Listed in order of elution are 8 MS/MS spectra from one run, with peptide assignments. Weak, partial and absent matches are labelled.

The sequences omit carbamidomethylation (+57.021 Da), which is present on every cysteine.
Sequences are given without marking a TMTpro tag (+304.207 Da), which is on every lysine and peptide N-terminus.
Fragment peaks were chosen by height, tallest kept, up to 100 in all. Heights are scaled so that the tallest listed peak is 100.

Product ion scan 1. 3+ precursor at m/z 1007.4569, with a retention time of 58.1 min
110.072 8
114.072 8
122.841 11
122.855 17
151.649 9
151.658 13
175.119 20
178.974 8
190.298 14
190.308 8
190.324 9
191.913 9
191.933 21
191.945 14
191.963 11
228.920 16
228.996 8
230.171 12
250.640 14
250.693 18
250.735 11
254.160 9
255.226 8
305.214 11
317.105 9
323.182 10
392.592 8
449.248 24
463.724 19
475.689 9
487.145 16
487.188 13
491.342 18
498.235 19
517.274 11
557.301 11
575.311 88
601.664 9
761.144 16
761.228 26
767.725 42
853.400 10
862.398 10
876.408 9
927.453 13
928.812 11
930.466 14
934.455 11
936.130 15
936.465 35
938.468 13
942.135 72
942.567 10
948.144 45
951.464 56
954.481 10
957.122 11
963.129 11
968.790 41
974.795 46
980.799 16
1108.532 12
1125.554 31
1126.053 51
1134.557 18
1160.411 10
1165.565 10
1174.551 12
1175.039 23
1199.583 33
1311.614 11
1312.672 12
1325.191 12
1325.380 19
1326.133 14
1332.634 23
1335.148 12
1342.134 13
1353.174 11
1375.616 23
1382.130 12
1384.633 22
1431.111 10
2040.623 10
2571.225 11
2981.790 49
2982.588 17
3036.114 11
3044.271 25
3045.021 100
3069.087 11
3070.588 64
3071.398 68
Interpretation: NSS(ph)PRS(ph)PTNSSEIFTPAHEENVR
Probability correct: 0.75
Other possibilities: NSS(ph)PRSPTNSS(ph)EIFTPAHEENVR - 0.05
The peaks do not settle the modification site.
Peaks accounted for (first sequence): immonium H (110.072), y1 (175.119), tag ion (305.214), b5²⁺ (463.724), b6-H3PO4²⁺ (498.235), y4 (517.274), b3-H3PO4 (575.311), b13-H3PO4²⁺ (862.398), y8-NH3 (934.455), y8 (951.464), precursor-H3PO4³⁺ (974.795), y20-H3PO4²⁺ (1125.554), y20-H3PO4²⁺ 13C (1126.053), y20²⁺ (1174.551), y10 (1199.583), y11 (1312.672)

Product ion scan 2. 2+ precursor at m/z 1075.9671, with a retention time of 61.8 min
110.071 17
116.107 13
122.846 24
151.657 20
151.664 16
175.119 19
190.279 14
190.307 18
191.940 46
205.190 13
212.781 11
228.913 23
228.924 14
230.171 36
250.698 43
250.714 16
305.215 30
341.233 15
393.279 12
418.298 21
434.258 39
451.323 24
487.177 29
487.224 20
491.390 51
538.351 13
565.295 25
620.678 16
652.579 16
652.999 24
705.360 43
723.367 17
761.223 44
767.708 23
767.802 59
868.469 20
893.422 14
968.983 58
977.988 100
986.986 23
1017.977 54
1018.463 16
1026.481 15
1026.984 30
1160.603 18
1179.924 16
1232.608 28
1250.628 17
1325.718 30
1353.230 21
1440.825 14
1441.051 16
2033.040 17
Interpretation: EMAS(ph)PSS(ph)ESNESK
Probability correct: 0.30
Other possibilities: EMAS(ph)PS(ph)SESNESK - 0.30; EMASPS(ph)S(ph)ESNESK - 0.15
The peaks do not settle the modification site.
Peaks accounted for (first sequence): tag ion (305.215), b1 (434.258), y1 (451.323), y2 (538.351), b2 (565.295), b4-H3PO4 (705.360), y5 (868.469), precursor-H3PO4²⁺ (1026.984), y9-H3PO4 (1250.628)

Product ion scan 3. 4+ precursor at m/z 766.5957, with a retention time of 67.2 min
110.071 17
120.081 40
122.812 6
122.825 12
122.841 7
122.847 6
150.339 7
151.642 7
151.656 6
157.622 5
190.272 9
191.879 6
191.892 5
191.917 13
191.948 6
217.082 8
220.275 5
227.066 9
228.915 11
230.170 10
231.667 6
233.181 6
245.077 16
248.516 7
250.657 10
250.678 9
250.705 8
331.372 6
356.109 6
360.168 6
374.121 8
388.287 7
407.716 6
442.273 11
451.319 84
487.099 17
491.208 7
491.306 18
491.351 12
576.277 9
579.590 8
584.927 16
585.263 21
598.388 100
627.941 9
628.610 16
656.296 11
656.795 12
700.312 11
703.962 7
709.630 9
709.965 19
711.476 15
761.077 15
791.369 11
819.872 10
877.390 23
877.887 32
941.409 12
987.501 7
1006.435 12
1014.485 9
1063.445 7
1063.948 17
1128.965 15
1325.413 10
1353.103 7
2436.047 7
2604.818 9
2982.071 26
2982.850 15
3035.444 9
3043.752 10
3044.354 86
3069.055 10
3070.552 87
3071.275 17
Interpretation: HNQDSQHCSLS(ph)GDEEDELFK
Probability correct: 0.50
Other possibilities: HNQDSQHCS(ph)LSGDEEDELFK - 0.40
The peaks do not settle the modification site.
Peaks accounted for (first sequence): immonium H (110.071), immonium F (120.081), int(DEE-H2O) (356.109), int(DEE) (374.121), b1 (442.273), y1 (451.319), b7²⁺ (576.277), y2 (598.388), b8²⁺ (656.296), b8²⁺ 13C (656.795), y3 (711.476), b14-H3PO4²⁺ (941.409), b6 (1014.485), b16-H3PO4²⁺ (1063.445)

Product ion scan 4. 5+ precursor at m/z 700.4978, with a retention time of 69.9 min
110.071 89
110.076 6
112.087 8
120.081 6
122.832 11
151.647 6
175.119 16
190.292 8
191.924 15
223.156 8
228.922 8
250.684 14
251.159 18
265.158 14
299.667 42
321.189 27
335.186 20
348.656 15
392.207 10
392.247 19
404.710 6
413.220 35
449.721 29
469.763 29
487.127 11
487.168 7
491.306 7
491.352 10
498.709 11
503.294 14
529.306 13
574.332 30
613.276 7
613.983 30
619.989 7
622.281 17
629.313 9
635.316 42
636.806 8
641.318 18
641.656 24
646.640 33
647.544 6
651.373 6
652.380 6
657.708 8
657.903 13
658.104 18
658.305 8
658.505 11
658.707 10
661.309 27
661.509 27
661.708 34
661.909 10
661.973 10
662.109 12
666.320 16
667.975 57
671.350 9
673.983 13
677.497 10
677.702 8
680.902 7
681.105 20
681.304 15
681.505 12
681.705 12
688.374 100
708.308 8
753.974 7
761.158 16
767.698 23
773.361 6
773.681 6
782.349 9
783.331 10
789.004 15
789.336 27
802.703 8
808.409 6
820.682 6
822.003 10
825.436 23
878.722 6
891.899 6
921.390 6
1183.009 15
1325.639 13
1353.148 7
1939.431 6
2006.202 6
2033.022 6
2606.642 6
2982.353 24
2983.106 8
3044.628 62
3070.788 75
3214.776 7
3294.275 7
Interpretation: SHS(ph)ANDSEEFFREDDS(ph)GADLHNATNLR
Probability correct: 0.60
Other possibilities: SHS(ph)ANDS(ph)EEFFREDDSGADLHNATNLR - 0.40
The peaks do not settle the modification site.
Peaks accounted for (first sequence): immonium H (110.071), immonium R-NH3 (112.087), immonium F (120.081), y1 (175.119), b2²⁺ (265.158), b3-H3PO4²⁺ (299.667), b4-H3PO4²⁺ (335.186), b3²⁺ (348.656), b5-H3PO4²⁺ (392.207), b1 (392.247), y7-NH3²⁺ (404.710), y7²⁺ (413.220), b6-H3PO4²⁺ (449.721), y8²⁺ (469.763), b6²⁺ (498.709), y4 (503.294), b2 (529.306), y5 (574.332), b9-H3PO4²⁺ (622.281), y6-NH3 (671.350), precursor-H3PO4⁵⁺ (680.902), precursor-H3PO4⁵⁺ 13C (681.105), precursor-H3PO4⁵⁺ 13C2 (681.304), precursor-H3PO4⁵⁺ 13C3 (681.505), y6 (688.374), y7-NH3 (808.409), y7 (825.436)

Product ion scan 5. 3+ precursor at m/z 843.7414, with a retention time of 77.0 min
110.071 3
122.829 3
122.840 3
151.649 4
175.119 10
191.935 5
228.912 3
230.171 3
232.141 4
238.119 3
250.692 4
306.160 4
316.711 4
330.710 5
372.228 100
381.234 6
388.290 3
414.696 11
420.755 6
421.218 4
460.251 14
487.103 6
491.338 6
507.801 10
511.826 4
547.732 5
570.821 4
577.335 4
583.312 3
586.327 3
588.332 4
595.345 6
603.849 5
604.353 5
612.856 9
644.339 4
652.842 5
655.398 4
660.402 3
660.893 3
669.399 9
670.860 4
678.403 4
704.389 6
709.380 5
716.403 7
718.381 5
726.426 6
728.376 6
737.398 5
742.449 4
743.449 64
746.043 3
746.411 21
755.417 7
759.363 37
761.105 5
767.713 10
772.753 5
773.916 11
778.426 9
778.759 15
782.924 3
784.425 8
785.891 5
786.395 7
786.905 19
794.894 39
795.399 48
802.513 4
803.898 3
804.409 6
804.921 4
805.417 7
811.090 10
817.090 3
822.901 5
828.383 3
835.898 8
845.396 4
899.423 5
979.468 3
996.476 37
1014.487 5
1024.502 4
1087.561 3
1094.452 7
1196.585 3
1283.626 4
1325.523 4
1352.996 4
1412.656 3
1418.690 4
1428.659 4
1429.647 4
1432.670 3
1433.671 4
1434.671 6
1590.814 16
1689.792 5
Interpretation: RAQT(ph)PPISSLPAS(ph)PSDEVGR
Probability correct: 0.99
Modified residues: phosphorylation on T4 and phosphorylation on S13 | Precursor error: +1.0 ppm | Intensity explained: 46%
Peaks accounted for: y1 (175.119), y2 (232.141), b3²⁺ (330.710), b4-H3PO4²⁺ (372.228), y8-H3PO4²⁺ (414.696), b5-H3PO4²⁺ (420.755), b4²⁺ (421.218), y4 (460.251), y10²⁺ (547.732), int(PPISSL) (595.345), b9-H3PO4²⁺ (612.856), b9-H2O²⁺ (652.842), b3 (660.402), b10-H3PO4²⁺ (669.399), b10-H2O²⁺ (709.380), b10²⁺ (718.381), b4-H3PO4 (743.449), y7 (759.363), precursor-H3PO4³⁺ (811.090), y8-H3PO4 (828.383), y16-H2O²⁺ (835.898), y9-H3PO4 (899.423), y10-H3PO4 (996.476), y10 (1094.452), y12-H3PO4 (1196.585), y13-H3PO4 (1283.626), y16-H3PO4 (1590.814)

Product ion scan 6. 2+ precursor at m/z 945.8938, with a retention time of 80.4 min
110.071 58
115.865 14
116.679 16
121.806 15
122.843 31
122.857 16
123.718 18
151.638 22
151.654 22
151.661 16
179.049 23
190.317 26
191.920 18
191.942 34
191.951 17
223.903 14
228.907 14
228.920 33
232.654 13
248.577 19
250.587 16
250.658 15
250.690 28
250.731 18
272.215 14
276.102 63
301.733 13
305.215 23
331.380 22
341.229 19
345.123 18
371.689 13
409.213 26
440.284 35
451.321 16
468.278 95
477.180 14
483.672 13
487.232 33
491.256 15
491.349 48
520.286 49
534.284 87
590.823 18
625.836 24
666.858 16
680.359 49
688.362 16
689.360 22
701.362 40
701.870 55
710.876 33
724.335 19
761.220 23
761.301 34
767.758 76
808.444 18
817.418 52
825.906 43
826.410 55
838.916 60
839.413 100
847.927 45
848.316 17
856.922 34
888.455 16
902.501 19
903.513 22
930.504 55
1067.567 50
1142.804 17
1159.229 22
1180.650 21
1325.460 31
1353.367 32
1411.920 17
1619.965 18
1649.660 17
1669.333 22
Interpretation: YPDHLHIST(ph)S(ph)PC
Probability correct: 0.55
Other possibilities: YPDHLHIS(ph)TS(ph)PC - 0.40
The peaks do not settle the modification site.
Peaks accounted for (first sequence): immonium H (110.071), y1 (179.049), y2 (276.102), tag ion (305.215), y3-H3PO4 (345.123), a1 (440.284), b1 (468.278), b6²⁺ (534.284), b7²⁺ (590.823), b3 (680.359), b4 (817.418), b5 (930.504), b6 (1067.567), b7 (1180.650)

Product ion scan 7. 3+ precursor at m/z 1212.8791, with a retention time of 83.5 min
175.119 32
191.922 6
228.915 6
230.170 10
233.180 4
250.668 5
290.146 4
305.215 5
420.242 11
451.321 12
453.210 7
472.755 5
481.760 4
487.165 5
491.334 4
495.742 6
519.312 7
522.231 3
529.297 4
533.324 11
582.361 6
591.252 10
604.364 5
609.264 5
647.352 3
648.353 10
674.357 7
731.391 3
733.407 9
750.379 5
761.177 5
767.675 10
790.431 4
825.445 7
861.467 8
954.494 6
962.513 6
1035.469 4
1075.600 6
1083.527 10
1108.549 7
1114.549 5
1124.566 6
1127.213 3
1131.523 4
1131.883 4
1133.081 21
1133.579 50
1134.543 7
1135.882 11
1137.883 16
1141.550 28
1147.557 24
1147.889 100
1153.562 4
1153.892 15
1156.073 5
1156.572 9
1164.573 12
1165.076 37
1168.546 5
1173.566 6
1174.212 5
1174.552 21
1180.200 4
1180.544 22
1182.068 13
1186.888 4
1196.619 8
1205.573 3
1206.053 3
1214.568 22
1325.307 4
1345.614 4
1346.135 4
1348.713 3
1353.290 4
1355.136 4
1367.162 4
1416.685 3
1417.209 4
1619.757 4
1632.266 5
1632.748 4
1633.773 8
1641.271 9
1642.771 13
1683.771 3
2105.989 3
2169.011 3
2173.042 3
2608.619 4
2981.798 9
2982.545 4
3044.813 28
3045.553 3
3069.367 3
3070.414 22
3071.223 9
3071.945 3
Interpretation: DVYS(ph)SCDTTGTGFLDQEELTQLCT(ph)K
Probability correct: 0.10
Other possibilities: DVY(ph)SSCDTTGTGFLDQEELTQLCT(ph)K - 0.10; DVYSS(ph)CDTTGTGFLDQEELTQLCT(ph)K - 0.05
The peaks do not settle the modification site.
Peaks accounted for (first sequence): tag ion (305.215), b1 (420.242), y1 (451.321), b2 (519.312), y6 (1134.543), precursor-H3PO4³⁺ (1180.200), y10 (1633.773)

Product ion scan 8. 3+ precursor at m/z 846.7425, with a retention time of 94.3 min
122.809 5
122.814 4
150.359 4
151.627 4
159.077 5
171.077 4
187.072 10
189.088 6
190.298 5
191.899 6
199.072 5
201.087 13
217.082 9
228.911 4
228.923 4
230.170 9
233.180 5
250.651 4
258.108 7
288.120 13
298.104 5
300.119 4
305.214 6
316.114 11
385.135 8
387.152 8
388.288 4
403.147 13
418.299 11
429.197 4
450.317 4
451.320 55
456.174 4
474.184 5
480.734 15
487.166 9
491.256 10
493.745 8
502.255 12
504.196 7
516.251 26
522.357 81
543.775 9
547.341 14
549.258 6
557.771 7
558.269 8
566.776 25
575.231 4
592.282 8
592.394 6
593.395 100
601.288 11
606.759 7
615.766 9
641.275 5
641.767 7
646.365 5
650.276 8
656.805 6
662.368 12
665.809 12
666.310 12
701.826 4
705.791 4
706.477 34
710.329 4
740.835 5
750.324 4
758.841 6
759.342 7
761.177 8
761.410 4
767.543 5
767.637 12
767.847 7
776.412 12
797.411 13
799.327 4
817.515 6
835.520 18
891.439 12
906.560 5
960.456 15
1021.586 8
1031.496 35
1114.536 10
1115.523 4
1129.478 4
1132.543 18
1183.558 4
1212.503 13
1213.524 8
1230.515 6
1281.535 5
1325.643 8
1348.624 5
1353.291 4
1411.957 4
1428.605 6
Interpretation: LEDNDS(ph)ATSEADAEIAAK
Probability correct: 0.99
Modified residues: phosphorylation on S6 | Precursor error: +1.0 ppm | Intensity explained: 56% | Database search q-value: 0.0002
Peaks accounted for: int(AD-CO) (159.077), int(TS-H2O) (171.077), int(AD) (187.072), int(TS) (189.088), int(SE-H2O) (199.072), int(EA) (201.087), int(SE) (217.082), int(ADA) (258.108), int(SEA) (288.120), int(EAD-H2O) (298.104), tag ion (305.214), int(EAD) (316.114), int(EADA) (387.152), int(SEAD) (403.147), b1 (418.299), int(DAEI) (429.197), y1 (451.320), y2 (522.357), b2 (547.341), y3 (593.395), b3 (662.368), y4 (706.477), b4 (776.412), y5-H2O (817.515), y5 (835.520), b5 (891.439), y6 (906.560), b6-H3PO4 (960.456), y7 (1021.586), b7-H3PO4 (1031.496), b7 (1129.478), b8-H3PO4 (1132.543), b8-H2O (1212.503), b8 (1230.515), b10-H3PO4 (1348.624)

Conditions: The sample material stems from Mus musculus. Experimental condition: material: whole brain; time: postnatal day 21; extract: phosphopeptide immunoaffinity enrichment. Protein cleavage by trypsin. Tandem mass spectra were obtained on Orbitrap Fusion by means of HCD fragmentation.